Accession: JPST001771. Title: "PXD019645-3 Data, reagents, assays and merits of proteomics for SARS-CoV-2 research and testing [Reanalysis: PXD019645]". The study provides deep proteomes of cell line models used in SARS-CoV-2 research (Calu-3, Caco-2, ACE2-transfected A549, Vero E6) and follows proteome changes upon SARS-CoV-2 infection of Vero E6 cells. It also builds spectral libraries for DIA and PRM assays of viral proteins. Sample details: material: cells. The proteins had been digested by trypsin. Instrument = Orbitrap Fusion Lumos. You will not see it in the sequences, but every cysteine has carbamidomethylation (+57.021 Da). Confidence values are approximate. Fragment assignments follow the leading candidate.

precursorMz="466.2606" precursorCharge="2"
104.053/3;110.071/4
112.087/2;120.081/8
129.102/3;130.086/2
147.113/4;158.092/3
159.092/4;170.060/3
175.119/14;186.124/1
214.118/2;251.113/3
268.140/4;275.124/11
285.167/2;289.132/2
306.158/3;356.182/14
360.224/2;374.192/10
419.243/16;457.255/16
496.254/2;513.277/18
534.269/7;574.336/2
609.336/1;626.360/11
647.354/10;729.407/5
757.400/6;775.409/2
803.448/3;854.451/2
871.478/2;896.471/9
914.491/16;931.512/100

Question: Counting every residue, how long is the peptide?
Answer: Residue count: 7.

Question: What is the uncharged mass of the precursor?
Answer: 930.507 Da, from (m/z − 1.00728) × 2.

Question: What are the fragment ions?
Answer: y1 (175.119) | y2 (306.158) | y3 (419.243) | y4 (534.269) | y5 (647.354) | y6 (803.448) | b2 (285.167) | b4 (513.277) | b5 (626.360) | b6 (757.400) | y1-NH3 (158.092) | y2-NH3 (289.132) | b2-NH3 (268.140) | b4-NH3 (496.254) | b5-NH3 (609.336) | a6 (729.407) | prec-H2O++ (457.255) | prec (931.512) | imm M (104.053) | imm R-NH3 (112.087)

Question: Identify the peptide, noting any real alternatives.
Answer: QRLDLMR (very strong)